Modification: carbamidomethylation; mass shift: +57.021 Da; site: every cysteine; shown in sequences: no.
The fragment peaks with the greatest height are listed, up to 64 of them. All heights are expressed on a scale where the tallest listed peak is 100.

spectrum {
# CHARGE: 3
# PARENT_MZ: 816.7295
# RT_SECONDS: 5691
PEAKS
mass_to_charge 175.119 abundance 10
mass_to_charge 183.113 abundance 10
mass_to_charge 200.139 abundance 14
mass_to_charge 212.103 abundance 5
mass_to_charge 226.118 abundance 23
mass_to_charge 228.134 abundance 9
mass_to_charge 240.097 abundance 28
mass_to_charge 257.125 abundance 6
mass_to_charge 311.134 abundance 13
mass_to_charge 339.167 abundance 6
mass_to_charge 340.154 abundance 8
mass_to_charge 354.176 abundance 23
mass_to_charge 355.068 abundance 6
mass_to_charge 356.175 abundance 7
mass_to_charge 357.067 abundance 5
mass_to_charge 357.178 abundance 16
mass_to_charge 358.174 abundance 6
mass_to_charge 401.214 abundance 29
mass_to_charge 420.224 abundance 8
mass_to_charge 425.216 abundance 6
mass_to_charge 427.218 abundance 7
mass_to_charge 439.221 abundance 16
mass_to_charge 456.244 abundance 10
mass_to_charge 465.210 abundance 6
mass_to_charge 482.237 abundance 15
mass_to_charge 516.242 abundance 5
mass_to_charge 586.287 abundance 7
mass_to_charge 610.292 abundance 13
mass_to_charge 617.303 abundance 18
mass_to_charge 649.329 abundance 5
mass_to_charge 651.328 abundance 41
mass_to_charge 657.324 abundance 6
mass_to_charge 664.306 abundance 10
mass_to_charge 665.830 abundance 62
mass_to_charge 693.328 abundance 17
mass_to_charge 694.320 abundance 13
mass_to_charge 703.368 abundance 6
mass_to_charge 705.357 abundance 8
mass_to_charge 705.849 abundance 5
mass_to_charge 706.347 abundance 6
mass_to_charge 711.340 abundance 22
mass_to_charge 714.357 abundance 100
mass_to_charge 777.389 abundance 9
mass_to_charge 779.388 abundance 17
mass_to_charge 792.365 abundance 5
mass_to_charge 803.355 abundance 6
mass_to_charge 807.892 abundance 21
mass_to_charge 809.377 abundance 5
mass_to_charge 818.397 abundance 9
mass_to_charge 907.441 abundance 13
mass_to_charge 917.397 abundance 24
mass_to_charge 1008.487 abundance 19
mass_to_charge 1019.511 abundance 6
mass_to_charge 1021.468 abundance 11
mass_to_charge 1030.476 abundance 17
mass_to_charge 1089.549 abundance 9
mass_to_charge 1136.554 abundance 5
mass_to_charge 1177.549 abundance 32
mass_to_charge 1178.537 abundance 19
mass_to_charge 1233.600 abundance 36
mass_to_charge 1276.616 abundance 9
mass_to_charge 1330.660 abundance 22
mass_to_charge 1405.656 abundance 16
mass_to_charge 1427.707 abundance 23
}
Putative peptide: [Gln->pyro-Glu]-QQAPQQQQTPPPQTQQPMFTR (very high)
Mods: cyclisation to pyroglutamate on the N-terminus
Elemental formula: C105H162N32O34S
Monoisotopic mass: 2447.1652 Da
Mass error: +0.6 ppm
Matched intensity: 61%
Cleavages seen: 13 of 20
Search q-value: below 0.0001
Protein match: Iron-sulfur cluster carrier protein (mrp, O66946)
Residues: 85-105
Species: Aquifex aeolicus
Observed mass: 2447.167 Da
Peaks accounted for:
mz,ion
175.119,y1
212.103,a2
226.118,PQ internal
240.097,b2
257.125,QQ internal
311.134,b3
354.176,PQQ internal
358.174,QQT internal
420.224,PPPQ internal
425.216,QAPQ internal
482.237,PQQQ internal
610.292,PQQQQ internal
617.303,y10++
649.329,PPPQTQ internal
651.328,y5
657.324,y11-NH3++
664.306,b6
665.830,y11++
705.357,y12-H2O++
705.849,y12-NH3++
706.347,y12-NH3++ isotope
711.340,PQQQQT internal
714.357,y12++
779.388,y6
792.365,b7
907.441,y7
1008.487,y8
1021.468,b9
1136.554,y9
1233.600,y10
1330.660,y11
1427.707,y12
Likely co-fragmented peptide: QVEVFINTADDPER [z=2] - b2 228.134, b3 357.178, y3 401.214, b4 456.244, y4 516.242, y7 803.355, y8 917.397, y9 1030.476, y10 1177.549, y11 1276.616, y12 1405.656

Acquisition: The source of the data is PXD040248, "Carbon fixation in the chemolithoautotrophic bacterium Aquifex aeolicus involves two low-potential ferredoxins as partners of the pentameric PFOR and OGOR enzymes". Sample origin: Aquifex aeolicus. Experimental condition: strain: VF5; material: cells; medium: SME mineral medium with thiosulfate under H2/CO2; time: late exponential phase; extract: total protein extract (5% SDS), S-Trap digestion. enzyme=trypsin. Peptides were fragmented with HCD and the spectra were recorded on Q Exactive.